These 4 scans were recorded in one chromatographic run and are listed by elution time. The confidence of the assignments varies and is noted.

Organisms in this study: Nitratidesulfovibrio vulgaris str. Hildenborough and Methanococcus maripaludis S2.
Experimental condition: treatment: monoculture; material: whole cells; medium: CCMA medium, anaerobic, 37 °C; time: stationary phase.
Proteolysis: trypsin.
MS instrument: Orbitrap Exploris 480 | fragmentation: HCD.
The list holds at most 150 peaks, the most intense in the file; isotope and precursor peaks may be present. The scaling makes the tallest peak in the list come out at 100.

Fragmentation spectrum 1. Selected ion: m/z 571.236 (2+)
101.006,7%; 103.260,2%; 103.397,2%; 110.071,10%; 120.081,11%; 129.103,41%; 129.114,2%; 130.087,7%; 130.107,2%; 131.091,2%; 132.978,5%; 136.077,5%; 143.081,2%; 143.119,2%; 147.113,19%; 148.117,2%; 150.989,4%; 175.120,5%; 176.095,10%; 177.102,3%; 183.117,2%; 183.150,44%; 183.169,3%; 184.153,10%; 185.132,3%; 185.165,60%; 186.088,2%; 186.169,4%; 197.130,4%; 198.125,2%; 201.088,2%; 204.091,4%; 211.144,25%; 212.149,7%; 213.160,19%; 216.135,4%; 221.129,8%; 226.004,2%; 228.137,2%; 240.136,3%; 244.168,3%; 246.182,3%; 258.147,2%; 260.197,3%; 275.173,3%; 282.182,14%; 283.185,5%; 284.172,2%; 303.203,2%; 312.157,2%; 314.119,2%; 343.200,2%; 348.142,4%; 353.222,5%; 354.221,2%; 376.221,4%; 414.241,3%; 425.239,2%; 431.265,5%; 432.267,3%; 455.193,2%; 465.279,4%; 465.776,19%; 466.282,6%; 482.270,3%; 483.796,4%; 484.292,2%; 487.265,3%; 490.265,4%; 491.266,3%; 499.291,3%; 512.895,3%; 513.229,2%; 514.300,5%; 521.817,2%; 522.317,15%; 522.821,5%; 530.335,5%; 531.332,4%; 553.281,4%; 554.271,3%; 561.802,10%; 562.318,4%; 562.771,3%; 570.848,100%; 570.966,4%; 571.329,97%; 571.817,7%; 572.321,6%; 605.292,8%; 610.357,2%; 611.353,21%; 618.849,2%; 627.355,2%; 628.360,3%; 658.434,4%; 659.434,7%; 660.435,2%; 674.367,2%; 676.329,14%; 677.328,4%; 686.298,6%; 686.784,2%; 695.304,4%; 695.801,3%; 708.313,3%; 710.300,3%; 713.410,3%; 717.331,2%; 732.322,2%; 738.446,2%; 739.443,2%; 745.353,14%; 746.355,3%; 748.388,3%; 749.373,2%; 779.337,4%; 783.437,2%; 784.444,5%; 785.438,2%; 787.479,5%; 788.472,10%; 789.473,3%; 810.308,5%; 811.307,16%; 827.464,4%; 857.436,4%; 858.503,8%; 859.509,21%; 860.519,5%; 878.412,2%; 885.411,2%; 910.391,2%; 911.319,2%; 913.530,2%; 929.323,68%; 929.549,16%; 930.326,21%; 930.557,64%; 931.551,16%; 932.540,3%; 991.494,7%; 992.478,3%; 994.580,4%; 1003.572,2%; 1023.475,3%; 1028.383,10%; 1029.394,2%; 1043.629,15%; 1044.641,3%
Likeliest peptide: no reliable match
Observed mass: 1140.457 Da

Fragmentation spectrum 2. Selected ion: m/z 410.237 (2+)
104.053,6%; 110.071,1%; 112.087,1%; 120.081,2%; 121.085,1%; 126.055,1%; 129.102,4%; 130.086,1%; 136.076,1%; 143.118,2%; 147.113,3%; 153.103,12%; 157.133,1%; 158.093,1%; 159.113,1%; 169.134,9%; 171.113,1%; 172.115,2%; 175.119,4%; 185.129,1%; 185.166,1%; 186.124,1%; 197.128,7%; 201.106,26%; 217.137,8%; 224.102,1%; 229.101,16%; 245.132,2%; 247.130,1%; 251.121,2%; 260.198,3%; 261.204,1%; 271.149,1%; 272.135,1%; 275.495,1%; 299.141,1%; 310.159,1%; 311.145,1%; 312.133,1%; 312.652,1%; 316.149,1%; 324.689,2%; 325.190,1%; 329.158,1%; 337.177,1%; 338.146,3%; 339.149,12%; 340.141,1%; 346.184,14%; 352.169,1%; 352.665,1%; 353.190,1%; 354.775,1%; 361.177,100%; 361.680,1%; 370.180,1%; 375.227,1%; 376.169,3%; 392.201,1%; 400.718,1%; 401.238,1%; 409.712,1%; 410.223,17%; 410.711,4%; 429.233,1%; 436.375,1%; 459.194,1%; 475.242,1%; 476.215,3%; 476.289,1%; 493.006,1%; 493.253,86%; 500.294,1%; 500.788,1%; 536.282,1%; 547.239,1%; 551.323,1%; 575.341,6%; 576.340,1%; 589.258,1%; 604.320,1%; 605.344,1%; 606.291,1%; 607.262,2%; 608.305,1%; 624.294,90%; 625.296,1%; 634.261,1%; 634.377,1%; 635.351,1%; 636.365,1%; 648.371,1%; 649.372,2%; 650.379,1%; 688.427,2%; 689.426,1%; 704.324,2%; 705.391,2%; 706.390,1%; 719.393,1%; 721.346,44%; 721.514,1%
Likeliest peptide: MIVTDIK
Chance of being right: 0.60
Alternative assignments: none close
Observed mass: 818.459 Da
Ion assignments: a(2) = 217.137; imm M = 104.053; y(5) = 575.341; y(1)-H2O = 129.102; y(1) = 147.113; y(2) = 260.198; y(6) = 688.427; b(2) = 245.132; y(5) M+1 = 576.340; y(1)-NH3 = 130.086; y(6) M+1 = 689.426; y(2) M+1 = 261.204; y(3) = 375.227
Likely also present: VPMFGNR (2+, m/z 410.71): y(1) = 175.119; b(2) = 197.128; y(3) = 346.184; b(4) = 475.242; y(4) = 493.253; y(5) = 624.294; y(6) = 721.346

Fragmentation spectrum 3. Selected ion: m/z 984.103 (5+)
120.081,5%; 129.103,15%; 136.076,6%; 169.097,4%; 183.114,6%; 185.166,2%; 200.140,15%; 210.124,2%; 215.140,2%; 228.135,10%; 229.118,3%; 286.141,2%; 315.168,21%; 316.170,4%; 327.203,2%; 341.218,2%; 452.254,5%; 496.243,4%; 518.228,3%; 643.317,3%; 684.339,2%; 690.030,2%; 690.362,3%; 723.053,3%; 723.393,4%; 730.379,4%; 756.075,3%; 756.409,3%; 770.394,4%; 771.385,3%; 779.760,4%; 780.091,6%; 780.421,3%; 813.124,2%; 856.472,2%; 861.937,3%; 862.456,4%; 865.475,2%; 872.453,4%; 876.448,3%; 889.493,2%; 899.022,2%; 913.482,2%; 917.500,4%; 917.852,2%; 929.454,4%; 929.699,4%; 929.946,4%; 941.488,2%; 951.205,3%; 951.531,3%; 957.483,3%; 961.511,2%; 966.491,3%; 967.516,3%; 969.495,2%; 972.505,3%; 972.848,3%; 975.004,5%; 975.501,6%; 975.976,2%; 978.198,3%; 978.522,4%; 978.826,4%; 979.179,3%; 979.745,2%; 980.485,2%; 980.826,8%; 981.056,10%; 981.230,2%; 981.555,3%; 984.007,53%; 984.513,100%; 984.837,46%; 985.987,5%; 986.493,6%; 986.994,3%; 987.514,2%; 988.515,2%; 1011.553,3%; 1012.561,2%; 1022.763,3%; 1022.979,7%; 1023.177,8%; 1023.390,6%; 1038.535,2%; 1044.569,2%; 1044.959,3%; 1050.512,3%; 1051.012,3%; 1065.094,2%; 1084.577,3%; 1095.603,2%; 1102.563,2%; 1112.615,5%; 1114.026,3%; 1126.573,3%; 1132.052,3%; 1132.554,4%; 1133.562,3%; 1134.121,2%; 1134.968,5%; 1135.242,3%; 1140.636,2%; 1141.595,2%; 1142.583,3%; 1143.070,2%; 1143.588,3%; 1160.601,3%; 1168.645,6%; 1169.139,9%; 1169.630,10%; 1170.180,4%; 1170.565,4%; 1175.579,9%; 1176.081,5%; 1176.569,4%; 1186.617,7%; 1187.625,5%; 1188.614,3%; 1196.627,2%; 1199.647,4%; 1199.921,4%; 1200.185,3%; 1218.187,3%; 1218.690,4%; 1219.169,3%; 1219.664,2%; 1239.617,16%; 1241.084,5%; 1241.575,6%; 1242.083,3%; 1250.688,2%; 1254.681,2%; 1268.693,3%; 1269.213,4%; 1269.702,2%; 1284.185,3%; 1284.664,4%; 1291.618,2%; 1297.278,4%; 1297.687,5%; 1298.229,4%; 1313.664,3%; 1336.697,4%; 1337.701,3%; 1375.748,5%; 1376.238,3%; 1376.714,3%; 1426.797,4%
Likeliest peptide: no peptide assigned
Observed mass: 4915.479 Da

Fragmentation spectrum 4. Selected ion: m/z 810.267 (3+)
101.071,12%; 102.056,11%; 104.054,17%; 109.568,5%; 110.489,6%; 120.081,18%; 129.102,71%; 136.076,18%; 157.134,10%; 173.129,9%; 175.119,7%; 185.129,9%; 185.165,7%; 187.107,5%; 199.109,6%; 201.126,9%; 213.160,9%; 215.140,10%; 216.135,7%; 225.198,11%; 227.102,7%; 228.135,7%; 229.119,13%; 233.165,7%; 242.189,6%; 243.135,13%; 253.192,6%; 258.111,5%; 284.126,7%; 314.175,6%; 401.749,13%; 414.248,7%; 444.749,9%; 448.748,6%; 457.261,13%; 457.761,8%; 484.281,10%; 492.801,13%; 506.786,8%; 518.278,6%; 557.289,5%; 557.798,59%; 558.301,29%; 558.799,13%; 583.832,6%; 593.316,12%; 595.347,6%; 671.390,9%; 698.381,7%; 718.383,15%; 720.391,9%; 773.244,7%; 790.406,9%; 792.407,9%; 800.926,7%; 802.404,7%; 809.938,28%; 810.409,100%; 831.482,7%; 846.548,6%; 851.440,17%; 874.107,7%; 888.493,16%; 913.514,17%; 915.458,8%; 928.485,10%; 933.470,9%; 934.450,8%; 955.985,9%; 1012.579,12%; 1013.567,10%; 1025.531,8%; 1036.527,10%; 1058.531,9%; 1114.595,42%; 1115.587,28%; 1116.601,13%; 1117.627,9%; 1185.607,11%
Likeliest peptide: unidentified
Observed mass: 2427.779 Da